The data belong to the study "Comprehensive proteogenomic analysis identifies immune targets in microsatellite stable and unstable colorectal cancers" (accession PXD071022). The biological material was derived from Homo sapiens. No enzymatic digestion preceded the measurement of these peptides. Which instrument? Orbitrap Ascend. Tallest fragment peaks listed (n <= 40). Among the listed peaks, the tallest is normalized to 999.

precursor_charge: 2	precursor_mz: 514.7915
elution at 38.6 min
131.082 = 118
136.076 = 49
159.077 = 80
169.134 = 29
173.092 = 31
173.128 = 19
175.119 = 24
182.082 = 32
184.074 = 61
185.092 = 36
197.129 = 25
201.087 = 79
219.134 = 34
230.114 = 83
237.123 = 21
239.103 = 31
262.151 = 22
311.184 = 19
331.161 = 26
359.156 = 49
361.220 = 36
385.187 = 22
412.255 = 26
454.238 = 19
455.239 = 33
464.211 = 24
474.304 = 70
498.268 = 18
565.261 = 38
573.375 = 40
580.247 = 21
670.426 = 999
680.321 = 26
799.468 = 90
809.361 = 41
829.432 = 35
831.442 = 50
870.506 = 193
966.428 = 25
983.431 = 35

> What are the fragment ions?
175.12 = y1 +R, 262.15 = y2 +S, 361.22 = y3 +V, 474.30 = y4 +I, 573.38 = y5 +V, 670.43 = y6 +P, 799.47 = y7 +E, 870.51 = y8 +A, 159.08 = b2 +SA, 230.11 = b3 +A, 359.16 = b4 +E, 131.08 = a2, 331.16 = a4, 169.13 = int PV-CO, 173.09 = int AE-CO, 197.13 = int PV, 201.09 = int AE

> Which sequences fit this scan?
SAAEPVIVSR - 0.99